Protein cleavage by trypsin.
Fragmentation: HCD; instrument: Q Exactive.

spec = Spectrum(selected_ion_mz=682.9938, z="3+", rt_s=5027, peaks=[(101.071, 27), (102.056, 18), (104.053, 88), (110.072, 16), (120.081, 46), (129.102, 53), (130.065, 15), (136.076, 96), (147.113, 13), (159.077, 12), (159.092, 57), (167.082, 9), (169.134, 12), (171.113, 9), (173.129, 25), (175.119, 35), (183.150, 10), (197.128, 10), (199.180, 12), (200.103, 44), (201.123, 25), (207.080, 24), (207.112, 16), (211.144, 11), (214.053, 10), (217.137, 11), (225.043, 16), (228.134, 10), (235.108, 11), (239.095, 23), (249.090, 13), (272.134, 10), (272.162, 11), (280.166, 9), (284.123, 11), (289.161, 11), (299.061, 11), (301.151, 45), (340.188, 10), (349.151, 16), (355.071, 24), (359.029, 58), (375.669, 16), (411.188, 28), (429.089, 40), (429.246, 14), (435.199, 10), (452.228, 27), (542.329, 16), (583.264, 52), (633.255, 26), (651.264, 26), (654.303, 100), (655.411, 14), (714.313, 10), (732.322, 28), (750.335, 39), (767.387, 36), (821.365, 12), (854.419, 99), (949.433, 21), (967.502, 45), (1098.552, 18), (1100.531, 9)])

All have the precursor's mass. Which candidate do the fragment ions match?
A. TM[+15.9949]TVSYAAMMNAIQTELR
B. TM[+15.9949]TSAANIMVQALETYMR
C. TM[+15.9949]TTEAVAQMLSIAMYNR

It's C: TM[+15.9949]TTEAVAQMLSIAMYNR.

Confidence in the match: 99%
Peak labels:
- Q immonium, 101.071
- E immonium, 102.056
- M immonium, 104.053
- Y immonium, 136.076
- internal AV, 171.113
- internal LS-CO, 173.129
- y1+, 175.119
- internal AQ, 200.103
- internal LS, 201.123
- b2+, 249.090
- y2-NH3+, 272.134
- internal SIA, 272.162
- y2+, 289.161
- y3-NH3+, 435.199
- y3+, 452.228
- y4+, 583.264
- b6-H2O+, 633.255
- b6+, 651.264
- y5+, 654.303
- b7-H2O+, 732.322
- b7+, 750.335
- y6+, 767.387
- b8+, 821.365
- y7+, 854.419
- b9+, 949.433
- y8+, 967.502
- y9+, 1098.552